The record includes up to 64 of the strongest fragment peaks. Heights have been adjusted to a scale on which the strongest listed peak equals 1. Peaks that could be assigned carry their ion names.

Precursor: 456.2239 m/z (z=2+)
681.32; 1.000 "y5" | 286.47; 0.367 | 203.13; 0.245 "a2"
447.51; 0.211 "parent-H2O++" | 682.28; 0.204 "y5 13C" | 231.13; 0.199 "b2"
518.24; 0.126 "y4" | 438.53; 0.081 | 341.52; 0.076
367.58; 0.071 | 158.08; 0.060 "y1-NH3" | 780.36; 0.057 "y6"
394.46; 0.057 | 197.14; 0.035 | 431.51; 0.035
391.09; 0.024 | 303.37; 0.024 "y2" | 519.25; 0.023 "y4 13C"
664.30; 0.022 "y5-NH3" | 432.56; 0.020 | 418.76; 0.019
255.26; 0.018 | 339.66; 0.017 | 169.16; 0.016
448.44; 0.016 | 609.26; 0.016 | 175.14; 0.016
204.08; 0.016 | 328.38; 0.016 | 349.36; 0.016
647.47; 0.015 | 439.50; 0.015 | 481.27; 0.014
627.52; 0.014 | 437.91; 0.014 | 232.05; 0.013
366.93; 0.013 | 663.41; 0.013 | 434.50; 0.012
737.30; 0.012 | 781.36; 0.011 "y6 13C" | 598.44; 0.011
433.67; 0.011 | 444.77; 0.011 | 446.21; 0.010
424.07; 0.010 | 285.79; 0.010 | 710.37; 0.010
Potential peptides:
1) MVYSQQR | 99%
Modified residues: none; Molecular formula: C38H62N12O12S; Monoisotopic mass: 910.4331 Da; Precursor mass error: +0.2 ppm; Intensity explained: 66%; Backbone bonds with an ion: 4 of 6; Taxon: Bemisia tabaci

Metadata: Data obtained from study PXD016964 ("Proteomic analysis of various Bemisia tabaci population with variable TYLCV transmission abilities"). Material from Bemisia tabaci was analysed. Adults ground in liquid nitrogen, TCA-acetone precipitation, urea solubilisation, DTT reduction, MMTS blocking, trypsin digestion, SPE desalting; nanoLC C18 on LTQ Orbitrap Velos, top-10 DDA, triplicate injections with blanks. Recorded for this sample: material: whole adult insects; medium: cotton seedlings. The digestion used trypsin. MS instrument: LTQ Orbitrap Velos. Fragment tolerance: 0.5 m/z.